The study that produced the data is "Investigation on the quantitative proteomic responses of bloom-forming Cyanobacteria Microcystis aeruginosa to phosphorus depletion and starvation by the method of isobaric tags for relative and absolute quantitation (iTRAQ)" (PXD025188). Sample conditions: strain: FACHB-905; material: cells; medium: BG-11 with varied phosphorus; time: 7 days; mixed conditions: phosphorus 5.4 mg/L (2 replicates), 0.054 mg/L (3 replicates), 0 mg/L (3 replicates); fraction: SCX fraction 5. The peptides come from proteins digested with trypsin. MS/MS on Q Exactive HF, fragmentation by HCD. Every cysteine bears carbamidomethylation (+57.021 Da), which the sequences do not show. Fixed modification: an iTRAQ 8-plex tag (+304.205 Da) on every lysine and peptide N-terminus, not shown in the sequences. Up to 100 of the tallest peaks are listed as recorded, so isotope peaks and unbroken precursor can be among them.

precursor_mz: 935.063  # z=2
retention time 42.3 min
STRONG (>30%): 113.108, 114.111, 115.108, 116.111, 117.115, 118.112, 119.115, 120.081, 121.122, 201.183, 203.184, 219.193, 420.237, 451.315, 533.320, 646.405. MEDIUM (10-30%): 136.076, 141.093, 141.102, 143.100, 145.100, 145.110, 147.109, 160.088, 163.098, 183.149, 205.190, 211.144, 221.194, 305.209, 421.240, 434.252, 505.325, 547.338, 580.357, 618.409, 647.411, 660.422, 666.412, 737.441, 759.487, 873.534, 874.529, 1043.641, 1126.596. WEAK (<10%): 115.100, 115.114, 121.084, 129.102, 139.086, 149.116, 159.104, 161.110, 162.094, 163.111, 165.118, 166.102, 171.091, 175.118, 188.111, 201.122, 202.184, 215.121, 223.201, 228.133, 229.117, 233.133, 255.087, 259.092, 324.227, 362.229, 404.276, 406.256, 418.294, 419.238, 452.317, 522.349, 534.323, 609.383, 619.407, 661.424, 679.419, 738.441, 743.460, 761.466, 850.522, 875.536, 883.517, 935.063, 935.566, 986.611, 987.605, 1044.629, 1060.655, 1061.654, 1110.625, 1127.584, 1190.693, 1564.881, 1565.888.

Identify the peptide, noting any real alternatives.
DLLLNLGFVEK
Reliability: 99%
Runners-up: none close

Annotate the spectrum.
y1 +K (451.32); y2 +E (580.36); y3 +V (679.42); y5 +GF (883.52); y7 +NL (1110.63); b1 +D (420.24); b2 +L (533.32); b3 +L (646.41); b4 +L (759.49); b5 +N (873.53); b6 +L (986.61); b7 +G (1043.64); b8 +F (1190.69); a2 (505.33); a3 (618.41); precursor 2+ (935.06); whole tag (305.21); reporter ion (113.11); reporter ion (114.11); reporter ion (115.11); reporter ion (115.11); reporter ion (116.11); reporter ion (117.12); reporter ion (118.11); reporter ion (119.12); reporter ion (121.12); b1 isotope (421.24); y1 isotope (452.32); b2 isotope (534.32); a3 isotope (619.41); b3 isotope (647.41); precursor 2+ isotope (935.57)